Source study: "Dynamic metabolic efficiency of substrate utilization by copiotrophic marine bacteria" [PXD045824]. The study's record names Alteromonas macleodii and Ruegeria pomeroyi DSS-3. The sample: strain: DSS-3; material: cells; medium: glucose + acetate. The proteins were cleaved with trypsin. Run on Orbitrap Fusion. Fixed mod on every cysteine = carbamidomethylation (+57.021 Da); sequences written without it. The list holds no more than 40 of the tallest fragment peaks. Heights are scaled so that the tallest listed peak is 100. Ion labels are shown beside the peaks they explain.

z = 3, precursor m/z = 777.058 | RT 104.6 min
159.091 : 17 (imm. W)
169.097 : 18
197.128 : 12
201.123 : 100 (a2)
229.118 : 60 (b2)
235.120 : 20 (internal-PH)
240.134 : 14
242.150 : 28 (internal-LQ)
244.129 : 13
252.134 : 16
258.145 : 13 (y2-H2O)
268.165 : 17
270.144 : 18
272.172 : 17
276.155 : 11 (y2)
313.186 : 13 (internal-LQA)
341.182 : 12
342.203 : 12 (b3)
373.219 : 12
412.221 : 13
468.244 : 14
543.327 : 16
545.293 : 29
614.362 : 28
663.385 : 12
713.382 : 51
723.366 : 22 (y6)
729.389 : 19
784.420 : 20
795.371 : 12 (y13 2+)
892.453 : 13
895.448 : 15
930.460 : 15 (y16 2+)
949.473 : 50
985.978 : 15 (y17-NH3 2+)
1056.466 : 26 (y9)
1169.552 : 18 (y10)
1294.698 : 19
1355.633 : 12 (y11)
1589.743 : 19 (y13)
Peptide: DILQAAKPHWLSMDYGNIEK
Estimated probability: 90%
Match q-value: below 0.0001
Probable second peptide in the scan: GFGTVGAQASPAGYLGYDAGLTPR, 3+, precursor 776.05. Ions: y2 272.172, y3 373.219, y5 543.327, y6 614.362, y7 729.389, y8 892.453, y9 949.473